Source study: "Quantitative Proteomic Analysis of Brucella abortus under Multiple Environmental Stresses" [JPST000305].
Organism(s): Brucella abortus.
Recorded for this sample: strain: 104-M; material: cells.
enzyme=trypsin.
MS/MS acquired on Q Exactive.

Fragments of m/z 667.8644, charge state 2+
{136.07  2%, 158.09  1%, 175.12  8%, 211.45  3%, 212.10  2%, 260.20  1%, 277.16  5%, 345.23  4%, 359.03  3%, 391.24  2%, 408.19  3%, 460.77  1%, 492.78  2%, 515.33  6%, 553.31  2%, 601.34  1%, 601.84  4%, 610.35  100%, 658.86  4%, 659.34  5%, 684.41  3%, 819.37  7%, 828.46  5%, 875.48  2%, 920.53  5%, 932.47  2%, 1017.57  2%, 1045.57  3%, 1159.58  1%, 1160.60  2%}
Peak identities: 175.12: y1 +R, 345.23: y3 +GL, 684.41: y6 +PLE, 610.35: y11++, 1160.60: b11, 158.09: y1-NH3, 920.53: y8-NH3, 460.77: y8-NH3++, 553.31: y10-NH3++, 601.34: y11-H2O++, 601.84: y11-NH3++, 658.86: precursor-H2O++, 212.10: internal PN
Sequence: DPNAPRPLEGLR (prob. 90%)
Elemental formula: C57H95N19O18
Calculated monoisotopic mass: 1333.7102 Da
Mass error: +3.0 ppm
Protein: Ubiquinone biosynthesis O-methyltransferase (ubiG, Q2YLN5)
Location: 56-67
Protein's organism: Brucella abortus
Measured neutral mass: 1333.714 Da
Order taken from the database: P2-R6, P7-E9, G10-L11
Further peaks fit a co-eluting peptide: YGERPTDILNR, charge 2, m/z 667.35; its peaks: 515.33: y4, 819.37: b7, 828.46: y7, 1159.58: b10